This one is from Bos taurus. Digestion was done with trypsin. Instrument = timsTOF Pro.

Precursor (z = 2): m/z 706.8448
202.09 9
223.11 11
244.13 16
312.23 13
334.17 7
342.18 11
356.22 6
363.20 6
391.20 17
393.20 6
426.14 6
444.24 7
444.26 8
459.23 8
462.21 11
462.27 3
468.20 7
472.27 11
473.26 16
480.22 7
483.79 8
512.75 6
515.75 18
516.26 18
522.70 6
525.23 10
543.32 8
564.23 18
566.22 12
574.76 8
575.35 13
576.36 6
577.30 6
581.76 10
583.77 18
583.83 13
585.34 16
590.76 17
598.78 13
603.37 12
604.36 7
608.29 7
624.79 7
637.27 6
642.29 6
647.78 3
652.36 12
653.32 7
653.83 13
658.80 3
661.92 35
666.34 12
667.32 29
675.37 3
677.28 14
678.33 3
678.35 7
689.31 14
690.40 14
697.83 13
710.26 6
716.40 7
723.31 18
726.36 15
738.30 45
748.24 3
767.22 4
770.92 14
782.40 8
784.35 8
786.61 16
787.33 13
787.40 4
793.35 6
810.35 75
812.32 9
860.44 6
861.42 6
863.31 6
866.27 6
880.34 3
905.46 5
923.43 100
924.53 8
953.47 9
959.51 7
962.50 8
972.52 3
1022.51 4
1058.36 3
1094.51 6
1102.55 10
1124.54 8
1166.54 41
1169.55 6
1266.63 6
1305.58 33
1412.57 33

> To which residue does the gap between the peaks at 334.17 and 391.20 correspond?
Gap: 57.03 | Match: glycine (G) | Residue mass: 57.02

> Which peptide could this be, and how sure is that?
FVSGVLSDQM[+15.9949]SAR
Estimated confidence: high, 99%
Other candidates: none close

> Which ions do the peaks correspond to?
244.13,internal-VSG
334.17,b3
391.20,b4
462.21,y8^2
480.22,y4
574.76,y11-18^2
583.77,y11^2
585.34,b6-18
608.29,y5
624.79,y12-17^2
697.83,precursor-18^2
723.31,y6
787.40,b8-18
810.35,y7
923.43,y8
1022.51,y9
1102.55,y11-64
1166.54,y11